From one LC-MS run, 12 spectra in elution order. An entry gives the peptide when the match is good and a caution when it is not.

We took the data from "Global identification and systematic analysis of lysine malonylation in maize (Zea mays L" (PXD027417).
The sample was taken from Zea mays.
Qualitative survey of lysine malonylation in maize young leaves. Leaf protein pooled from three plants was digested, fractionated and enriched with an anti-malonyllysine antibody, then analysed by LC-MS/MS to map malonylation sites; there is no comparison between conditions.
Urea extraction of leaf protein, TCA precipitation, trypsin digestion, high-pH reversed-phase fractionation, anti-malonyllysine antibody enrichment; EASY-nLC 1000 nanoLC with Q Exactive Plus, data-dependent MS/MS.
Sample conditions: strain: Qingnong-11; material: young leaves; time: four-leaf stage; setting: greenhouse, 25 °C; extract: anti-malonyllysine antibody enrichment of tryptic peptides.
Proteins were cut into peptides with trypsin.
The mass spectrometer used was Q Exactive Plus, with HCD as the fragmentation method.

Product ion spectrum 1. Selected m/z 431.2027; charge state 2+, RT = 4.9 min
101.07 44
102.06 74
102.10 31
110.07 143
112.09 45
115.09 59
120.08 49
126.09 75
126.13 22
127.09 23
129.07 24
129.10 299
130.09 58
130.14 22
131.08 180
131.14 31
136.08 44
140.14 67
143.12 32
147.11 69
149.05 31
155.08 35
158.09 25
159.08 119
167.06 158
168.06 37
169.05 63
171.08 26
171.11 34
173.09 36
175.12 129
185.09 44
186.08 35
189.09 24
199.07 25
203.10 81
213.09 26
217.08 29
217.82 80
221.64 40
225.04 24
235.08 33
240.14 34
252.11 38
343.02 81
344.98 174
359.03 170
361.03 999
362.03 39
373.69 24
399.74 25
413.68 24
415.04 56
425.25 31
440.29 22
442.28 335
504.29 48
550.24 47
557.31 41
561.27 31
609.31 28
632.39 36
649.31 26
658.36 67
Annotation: no ion series assigned
Best match: unidentified

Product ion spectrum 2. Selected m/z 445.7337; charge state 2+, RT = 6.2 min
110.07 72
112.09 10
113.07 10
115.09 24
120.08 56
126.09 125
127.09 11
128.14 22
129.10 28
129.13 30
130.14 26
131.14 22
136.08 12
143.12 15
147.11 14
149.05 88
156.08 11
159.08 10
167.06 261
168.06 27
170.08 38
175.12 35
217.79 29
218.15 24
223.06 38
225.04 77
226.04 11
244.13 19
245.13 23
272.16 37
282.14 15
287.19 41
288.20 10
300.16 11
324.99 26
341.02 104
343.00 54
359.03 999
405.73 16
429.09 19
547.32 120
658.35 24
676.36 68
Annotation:
547.32,y5
676.36,y6
175.12,y1
658.35,y6-H2O
112.09,imm R-NH3
288.20,y2
Best match: K(mal)EGTTLR (high, 90%)
Molecular formula: C36H63N11O15
Error: +2.6 ppm
Intensity explained: 10%
Backbone bonds with an ion: 4 of 6

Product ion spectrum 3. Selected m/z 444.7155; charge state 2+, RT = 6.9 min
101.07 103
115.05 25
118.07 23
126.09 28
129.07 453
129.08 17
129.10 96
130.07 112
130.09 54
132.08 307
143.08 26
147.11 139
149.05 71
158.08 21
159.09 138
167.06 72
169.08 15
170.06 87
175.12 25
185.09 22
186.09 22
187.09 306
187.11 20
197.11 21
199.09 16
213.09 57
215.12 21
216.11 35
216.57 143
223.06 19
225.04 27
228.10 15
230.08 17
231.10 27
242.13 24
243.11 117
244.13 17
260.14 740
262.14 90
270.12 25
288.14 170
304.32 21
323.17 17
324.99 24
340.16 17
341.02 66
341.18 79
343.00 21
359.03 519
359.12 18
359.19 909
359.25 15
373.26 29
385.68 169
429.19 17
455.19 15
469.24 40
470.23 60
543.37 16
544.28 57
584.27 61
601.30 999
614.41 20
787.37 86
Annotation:
601.30,y6
359.19,y3
260.14,a2
288.14,b2
385.68,y7-NH3(2+)
147.11,y1
159.09,imm W
243.11,int(GGQ)
101.07,imm Q
129.10,y1-H2O
262.14,y2
787.37,y7
341.18,y3-H2O
584.27,y6-NH3
470.23,y4-NH3
544.28,y5
213.09,int(PD)
130.09,y1-NH3
469.24,y4-H2O
115.05,int(GG)
270.12,b2-H2O
186.09,int(GQ)
185.09,int(PD-CO)
244.13,y4(2+)
340.16,int(GGQP)
429.19,int(WGGQ)
Best match: TWGGQPDK (very high, 99%)
Molecular formula: C39H57N11O13
Error: +3.1 ppm
Intensity explained: 61%
Backbone bonds with an ion: 7 of 7

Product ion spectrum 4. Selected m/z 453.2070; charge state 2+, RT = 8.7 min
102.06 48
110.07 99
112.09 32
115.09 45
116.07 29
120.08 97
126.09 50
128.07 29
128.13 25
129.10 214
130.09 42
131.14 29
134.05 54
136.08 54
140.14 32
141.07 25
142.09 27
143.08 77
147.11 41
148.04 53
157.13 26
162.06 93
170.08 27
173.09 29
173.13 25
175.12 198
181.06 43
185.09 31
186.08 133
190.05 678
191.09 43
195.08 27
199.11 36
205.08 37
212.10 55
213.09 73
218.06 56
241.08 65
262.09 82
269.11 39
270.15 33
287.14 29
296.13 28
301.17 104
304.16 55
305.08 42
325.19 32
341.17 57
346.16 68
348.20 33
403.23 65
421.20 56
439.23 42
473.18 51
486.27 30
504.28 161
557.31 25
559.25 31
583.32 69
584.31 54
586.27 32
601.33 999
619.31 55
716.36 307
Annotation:
601.33,y5
190.05,b1
716.36,y6
175.12,y1
504.28,y4
301.17,y5(2+)
162.06,a1
213.09,int(DP)
583.32,y5-H2O
241.08,b2-CH4SO
403.23,y3
421.20,precursor-CH4SO(2+)
304.16,y2
102.06,imm E
305.08,b2
199.11,int(PT)
112.09,imm R-NH3
185.09,int(DP-CO)
486.27,y4-H2O
287.14,y2-NH3
Best match: (ac)-M(ox)DPTVER (high, 95%)
Molecular formula: C36H60N10O15S
Error: +3.8 ppm
Intensity explained: 59%
Backbone bonds with an ion: 6 of 6

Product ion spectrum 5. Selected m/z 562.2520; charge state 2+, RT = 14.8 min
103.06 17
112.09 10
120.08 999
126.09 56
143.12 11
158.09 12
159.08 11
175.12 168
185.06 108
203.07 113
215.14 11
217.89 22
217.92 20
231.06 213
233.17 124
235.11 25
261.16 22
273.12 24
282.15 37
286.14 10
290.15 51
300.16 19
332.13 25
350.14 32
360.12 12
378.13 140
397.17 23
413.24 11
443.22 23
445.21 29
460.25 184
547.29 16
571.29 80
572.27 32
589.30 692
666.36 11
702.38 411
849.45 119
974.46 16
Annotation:
120.08,imm F
231.06,b2
175.12,y1
378.13,b3
233.17,int(FI-CO)
203.07,a2
290.15,y2
350.14,a3
273.12,y2-NH3
261.16,int(FI)
360.12,b3-H2O
158.09,y1-NH3
112.09,imm R-NH3
Best match: DDFIEK(mal)DR (moderate, 75%)

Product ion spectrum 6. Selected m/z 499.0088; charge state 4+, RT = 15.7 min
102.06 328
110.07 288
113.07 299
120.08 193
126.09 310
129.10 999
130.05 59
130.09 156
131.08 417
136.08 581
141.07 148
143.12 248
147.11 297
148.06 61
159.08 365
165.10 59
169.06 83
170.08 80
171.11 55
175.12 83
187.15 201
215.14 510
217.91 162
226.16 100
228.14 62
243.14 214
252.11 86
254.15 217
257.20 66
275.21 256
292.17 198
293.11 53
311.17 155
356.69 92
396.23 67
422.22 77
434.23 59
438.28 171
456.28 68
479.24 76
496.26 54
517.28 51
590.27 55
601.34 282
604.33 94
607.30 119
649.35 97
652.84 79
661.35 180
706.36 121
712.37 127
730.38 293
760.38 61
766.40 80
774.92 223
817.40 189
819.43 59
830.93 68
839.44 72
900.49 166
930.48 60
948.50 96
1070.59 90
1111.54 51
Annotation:
129.10,y1-H2O
136.08,imm Y
131.08,a2
159.08,b2
102.06,imm E
147.11,y1
730.38,y5
110.07,imm H
601.34,y4
275.21,y2
254.15,b3-H2O
438.28,y3
900.49,y7
130.09,y1-NH3
141.07,b2-H2O
712.37,y5-H2O
356.69,y5-H2O(2+)
422.22,int(GINH)
257.20,y2-H2O
228.14,int(GGI)
Best match: GTLEGGINHK(mal)GIEYYKK (very high, 99%)
Molecular formula: C89H137N23O29
Error: +5.4 ppm
Intensity explained: 50%
Backbone bonds with an ion: 7 of 16

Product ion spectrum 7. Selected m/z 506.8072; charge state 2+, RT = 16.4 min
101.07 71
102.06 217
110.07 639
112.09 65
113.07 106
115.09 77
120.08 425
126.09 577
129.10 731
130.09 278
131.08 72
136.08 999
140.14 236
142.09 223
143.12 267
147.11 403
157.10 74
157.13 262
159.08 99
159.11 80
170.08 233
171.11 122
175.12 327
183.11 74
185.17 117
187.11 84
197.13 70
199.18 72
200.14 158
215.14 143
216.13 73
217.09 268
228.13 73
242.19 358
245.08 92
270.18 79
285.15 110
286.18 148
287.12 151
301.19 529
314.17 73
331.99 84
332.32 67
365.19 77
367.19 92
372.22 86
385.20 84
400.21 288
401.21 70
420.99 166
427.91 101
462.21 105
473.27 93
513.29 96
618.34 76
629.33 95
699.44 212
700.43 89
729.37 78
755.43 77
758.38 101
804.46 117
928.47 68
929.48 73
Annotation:
129.10,y1-H2O
301.19,y3
147.11,y1
130.09,y1-NH3
699.44,y7
286.18,a2
473.27,y5
372.22,y4
187.11,a1
228.13,y5-H2O(2+)
314.17,b2
Best match: K(mal)VLITAPGK (high, 90%)
Molecular formula: C46H81N11O14
Error: +3.4 ppm
Intensity explained: 23%
Backbone bonds with an ion: 5 of 8

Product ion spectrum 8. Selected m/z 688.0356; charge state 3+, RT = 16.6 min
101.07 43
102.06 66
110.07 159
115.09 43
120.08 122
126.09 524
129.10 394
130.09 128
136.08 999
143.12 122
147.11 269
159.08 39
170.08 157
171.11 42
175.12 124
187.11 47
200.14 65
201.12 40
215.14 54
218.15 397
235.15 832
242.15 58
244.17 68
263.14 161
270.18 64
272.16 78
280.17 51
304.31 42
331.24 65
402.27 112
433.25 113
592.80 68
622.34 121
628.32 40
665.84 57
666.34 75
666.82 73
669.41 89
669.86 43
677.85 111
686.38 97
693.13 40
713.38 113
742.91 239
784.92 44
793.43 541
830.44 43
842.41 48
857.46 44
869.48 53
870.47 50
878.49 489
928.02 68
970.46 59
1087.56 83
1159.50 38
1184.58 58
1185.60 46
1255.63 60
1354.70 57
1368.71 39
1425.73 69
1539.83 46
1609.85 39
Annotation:
136.08,imm Y
235.15,a2
793.43,y15(2+)
218.15,y2
129.10,y1-H2O
147.11,y1
742.91,y14(2+)
263.14,b2
130.09,y1-NH3
622.34,y12(2+)
402.27,y4
677.85,y13-NH3(2+)
1087.56,y11
200.14,y2-H2O
331.24,y3
242.15,int(LQ)
1354.70,y13-NH3
215.14,int(TL)
784.92,y15-NH3(2+)
101.07,imm Q
201.12,y2-NH3
Best match: YVK(mal)TLQRPPSTSTDAIAK (very high, 98%)
Molecular formula: C90H148N24O31
Error: +5.2 ppm
Intensity explained: 56%
Backbone bonds with an ion: 9 of 17

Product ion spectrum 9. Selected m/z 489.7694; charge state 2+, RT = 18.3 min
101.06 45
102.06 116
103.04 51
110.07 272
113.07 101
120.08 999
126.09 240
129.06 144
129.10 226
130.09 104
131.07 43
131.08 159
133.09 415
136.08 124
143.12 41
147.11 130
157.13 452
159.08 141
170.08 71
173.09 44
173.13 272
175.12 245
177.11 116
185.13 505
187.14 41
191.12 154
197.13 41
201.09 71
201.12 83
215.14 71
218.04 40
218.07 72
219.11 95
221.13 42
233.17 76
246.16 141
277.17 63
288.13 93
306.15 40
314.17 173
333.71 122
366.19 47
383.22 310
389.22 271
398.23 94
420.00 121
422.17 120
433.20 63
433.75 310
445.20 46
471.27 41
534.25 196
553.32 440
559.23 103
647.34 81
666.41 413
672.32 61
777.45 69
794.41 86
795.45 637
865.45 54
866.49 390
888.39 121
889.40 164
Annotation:
120.08,imm F
185.13,b2
157.13,a2
129.10,y1-H2O
534.25,y5
147.11,y1
130.09,y1-NH3
794.41,y7
647.34,y6
433.20,y4
865.45,y8
Best match: LAFITGNDK (high, 95%)
Molecular formula: C44H71N11O14
Error: +6.2 ppm
Intensity explained: 27%
Backbone bonds with an ion: 6 of 8

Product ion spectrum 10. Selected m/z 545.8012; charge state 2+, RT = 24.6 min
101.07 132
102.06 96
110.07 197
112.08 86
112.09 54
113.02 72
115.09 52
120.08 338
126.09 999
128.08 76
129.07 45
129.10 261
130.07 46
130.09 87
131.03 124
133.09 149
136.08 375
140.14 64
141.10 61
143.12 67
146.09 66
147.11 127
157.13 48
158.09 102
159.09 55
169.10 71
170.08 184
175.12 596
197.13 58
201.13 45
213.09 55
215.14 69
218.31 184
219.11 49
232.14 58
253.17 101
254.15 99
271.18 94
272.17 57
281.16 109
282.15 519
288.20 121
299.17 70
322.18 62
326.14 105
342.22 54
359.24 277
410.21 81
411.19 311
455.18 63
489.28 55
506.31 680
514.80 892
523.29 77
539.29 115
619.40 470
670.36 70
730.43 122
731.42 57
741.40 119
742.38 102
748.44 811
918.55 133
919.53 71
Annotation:
748.44,y6
506.31,y4
175.12,y1
619.40,y5
120.08,imm F
359.24,y3
101.07,a1
730.43,y6-H2O
288.20,y2
326.14,b2-NH3
158.09,y1-NH3
102.06,imm E
271.18,y2-NH3
455.18,b3-NH3
489.28,y4-NH3
112.09,imm R-NH3
342.22,y3-NH3
Best match: QK(mal)EIFALR (very high, 98%)
Molecular formula: C49H79N13O15
Error: +5.5 ppm
Intensity explained: 38%
Backbone bonds with an ion: 6 of 7

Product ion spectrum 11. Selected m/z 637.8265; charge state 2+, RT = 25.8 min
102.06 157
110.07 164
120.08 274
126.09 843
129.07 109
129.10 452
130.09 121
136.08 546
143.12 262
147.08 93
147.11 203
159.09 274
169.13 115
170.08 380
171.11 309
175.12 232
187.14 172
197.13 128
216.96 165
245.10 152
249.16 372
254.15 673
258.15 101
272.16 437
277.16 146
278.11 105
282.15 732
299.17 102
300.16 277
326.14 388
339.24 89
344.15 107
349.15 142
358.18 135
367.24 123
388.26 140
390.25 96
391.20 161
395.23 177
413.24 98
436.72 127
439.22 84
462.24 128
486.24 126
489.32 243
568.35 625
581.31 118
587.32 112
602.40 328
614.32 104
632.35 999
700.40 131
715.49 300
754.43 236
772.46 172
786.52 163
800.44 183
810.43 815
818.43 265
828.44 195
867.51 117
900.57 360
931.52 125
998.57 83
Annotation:
632.35,y5
568.35,y5-CH4SO
129.10,y1-H2O
326.14,b2-H2O
159.09,imm W
818.43,y6
754.43,y6-CH4SO
147.11,y1
102.06,a1
388.26,y3
931.52,y7
130.09,y1-NH3
867.51,y7-CH4SO
344.15,b2
258.15,y2-NH3
439.22,b3-H2O
Best match: EK(mal)LWPM(ox)LQK (high, 90%)
Molecular formula: C58H91N13O17S
Error: +0.6 ppm
Intensity explained: 28%
Backbone bonds with an ion: 5 of 8

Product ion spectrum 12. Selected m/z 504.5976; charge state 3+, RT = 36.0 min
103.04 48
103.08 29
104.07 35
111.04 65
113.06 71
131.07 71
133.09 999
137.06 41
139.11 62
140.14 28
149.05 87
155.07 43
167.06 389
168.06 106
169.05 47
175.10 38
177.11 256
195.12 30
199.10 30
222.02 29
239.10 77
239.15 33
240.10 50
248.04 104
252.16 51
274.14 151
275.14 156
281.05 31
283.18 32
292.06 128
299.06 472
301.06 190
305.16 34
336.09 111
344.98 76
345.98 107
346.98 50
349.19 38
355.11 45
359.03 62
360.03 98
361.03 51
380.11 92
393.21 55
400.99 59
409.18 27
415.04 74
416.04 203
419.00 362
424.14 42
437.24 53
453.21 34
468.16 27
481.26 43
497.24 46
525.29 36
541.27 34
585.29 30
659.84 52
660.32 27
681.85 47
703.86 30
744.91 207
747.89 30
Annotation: no ion series assigned
Best match: unidentified